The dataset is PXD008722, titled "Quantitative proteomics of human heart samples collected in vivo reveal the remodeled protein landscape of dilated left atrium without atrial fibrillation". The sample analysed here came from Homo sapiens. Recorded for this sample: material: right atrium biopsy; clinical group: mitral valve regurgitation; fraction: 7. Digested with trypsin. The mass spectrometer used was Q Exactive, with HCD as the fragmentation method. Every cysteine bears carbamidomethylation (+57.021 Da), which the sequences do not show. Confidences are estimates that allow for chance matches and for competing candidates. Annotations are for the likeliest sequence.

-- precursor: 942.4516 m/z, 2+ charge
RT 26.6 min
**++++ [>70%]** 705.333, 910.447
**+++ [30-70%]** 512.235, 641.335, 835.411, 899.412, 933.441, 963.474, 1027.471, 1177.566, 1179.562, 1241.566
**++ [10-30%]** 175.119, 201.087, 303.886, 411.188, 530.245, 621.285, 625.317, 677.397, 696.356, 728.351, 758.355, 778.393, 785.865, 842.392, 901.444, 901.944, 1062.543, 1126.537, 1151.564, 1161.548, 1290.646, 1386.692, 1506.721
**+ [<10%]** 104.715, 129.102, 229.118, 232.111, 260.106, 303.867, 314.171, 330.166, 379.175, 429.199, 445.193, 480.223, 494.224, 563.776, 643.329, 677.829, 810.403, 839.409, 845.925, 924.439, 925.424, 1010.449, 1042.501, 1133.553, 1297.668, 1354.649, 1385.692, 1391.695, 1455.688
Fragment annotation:
175.119  y1
379.175  y3
480.223  y4
705.333  y6
842.392  y7
899.412  y8
1027.471  y9
1126.537  y10
563.776  y10²⁺
1241.566  y11
621.285  y11²⁺
1354.649  y12
677.829  y12²⁺
1455.688  y13
728.351  y13²⁺
785.865  y14²⁺
201.087  b2
314.171  b3
429.199  b4
530.245  b5
643.329  b6
758.355  b7
1042.501  b10
1179.562  b11
641.335  y6-CH4SO
778.393  y7-CH4SO
835.411  y8-CH4SO
963.474  y9-CH4SO
1010.449  y9-NH3
1062.543  y10-CH4SO
1177.566  y11-CH4SO
1290.646  y12-CH4SO
1391.695  y13-CH4SO
696.356  y13-CH4SO²⁺
1506.721  y14-CH4SO
411.188  b4-H2O
512.235  b5-H2O
625.317  b6-H2O
839.409  b8-H2O
1161.548  b11-H2O
1151.564  a11
910.447  precursor-CH4SO²⁺
933.441  precursor-H2O²⁺
229.118  int LD
330.166  int LDT
445.193  int DTID
Suggested sequence: EALDTIDVQGHPQTGM[+15.9949]R
Probability correct: 0.99
Alternative assignments: none in contention
Chemical formula: C77H126N24O29S
Mass error: +2.3 ppm
Explained intensity: 86%
Cleavages seen: 13 of 16
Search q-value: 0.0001
From protein: Transforming acidic coiled-coil-containing protein 2 (TACC2, O95359)
Position in protein: 365-381
Protein's organism: Homo sapiens
Observed mass: 1882.889 Da
Stretches of unproven order: E1-A2, P12-Q13, G15-M16